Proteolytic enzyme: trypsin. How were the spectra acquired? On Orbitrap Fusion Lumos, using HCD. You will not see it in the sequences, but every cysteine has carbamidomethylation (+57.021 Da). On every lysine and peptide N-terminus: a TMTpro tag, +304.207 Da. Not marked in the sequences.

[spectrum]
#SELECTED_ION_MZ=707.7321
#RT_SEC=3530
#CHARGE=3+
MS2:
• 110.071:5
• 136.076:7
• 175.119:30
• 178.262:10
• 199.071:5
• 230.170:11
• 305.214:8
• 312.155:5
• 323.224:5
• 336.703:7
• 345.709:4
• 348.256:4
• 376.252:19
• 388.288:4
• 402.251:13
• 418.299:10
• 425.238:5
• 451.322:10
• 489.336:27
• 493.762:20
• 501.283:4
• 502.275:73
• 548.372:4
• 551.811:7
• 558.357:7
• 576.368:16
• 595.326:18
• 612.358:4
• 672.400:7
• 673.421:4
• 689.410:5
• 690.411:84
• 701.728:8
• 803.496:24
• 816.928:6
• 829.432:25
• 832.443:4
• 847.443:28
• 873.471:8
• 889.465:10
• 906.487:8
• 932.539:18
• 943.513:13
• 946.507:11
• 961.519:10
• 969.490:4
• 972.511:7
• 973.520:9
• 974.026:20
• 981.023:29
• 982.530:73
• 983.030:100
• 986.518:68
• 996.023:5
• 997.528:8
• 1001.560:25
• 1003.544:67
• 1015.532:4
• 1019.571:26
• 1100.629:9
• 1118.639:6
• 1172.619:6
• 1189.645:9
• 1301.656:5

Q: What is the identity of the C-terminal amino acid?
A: Arginine (R).

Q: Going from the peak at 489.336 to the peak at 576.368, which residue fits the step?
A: Subtraction gives 87.032, which matches the residue mass of serine (S) (87.032).

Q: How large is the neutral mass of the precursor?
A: From (m/z − 1.00728) × 3 we get 2120.174 Da.

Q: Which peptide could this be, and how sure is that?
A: ALSNLESVPGGYNALRR
Reliability: 99%

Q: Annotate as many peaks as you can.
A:
- immonium Y, 136.076
- y1, 175.119
- intact tag, 305.214
- a1, 348.256
- b1, 376.252
- y7 2+, 425.238
- b2, 489.336
- y9-NH3 2+, 493.762
- y9 2+, 502.275
- a3, 548.372
- y10 2+, 551.811
- b3-H2O, 558.357
- b3, 576.368
- y11 2+, 595.326
- y5-NH3, 612.358
- b4-H2O, 672.400
- b4, 690.411
- p-H2O 3+, 701.728
- b5, 803.496
- y15 2+, 816.928
- y7-NH3, 832.443
- y16 2+, 873.471
- y8-NH3, 889.465
- y8, 906.487
- b6, 932.539
- y9-NH3, 986.518
- b7-H2O, 1001.560
- y9, 1003.544
- b7, 1019.571
- b8-H2O, 1100.629
- b8, 1118.639
- y11-NH3, 1172.619
- y11, 1189.645
- y12-NH3, 1301.656

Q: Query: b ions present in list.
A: b1, b2, b3, b4, b5, b6, b7 and b8.

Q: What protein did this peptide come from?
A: Ubiquilin-4 (Ubqln4, Q99NB8), residues 263 to 279.

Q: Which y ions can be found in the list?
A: y1, y7, y8, y9, y10, y11, y15 and y16.